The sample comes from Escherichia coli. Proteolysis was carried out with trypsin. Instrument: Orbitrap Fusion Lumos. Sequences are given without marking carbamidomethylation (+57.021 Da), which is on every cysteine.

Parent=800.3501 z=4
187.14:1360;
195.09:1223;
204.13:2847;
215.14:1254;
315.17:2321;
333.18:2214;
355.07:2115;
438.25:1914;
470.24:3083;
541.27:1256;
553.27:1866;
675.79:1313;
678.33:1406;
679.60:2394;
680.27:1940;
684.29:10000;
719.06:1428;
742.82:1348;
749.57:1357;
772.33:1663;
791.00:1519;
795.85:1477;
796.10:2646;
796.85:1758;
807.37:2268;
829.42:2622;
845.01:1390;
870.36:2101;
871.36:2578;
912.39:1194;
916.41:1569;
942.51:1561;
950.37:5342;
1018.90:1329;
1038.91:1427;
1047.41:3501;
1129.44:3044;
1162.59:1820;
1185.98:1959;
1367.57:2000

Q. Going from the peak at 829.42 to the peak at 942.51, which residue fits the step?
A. For a gap of 113.09, the match is leucine or isoleucine (L/I), with residue mass 113.08.

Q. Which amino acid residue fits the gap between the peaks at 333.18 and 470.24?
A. They sit 137.06 apart, and that matches histidine (H) (residue mass 137.06).

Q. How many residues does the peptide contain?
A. The peptide is 27 residues long.

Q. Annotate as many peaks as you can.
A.
a2	187.14
int. GH	195.09
y2	204.13
b2	215.14
y3-H2O	315.17
y3	333.18
y4	470.24
y5	541.27
b5	553.27
y6	678.33
y17+++	679.60
y11++	684.29
precursor-H2O++++	795.85
precursor-NH3++++	796.10
y7	807.37
b7	829.42
y21+++	845.01
y15++	870.36
b16++	916.41
b8	942.51
y16++	950.37
y17++	1018.90
y18-NH3++	1038.91
y18++	1047.41
b10	1162.59
y11	1367.57

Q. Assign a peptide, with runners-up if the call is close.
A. LTNHSLYLYGHCAEGDCREDEHAHEGK (very strong, 99%)

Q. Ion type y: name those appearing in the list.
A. y2, y3, y4, y5, y6, y7, y11, y15, y16, y17, y18 and y21.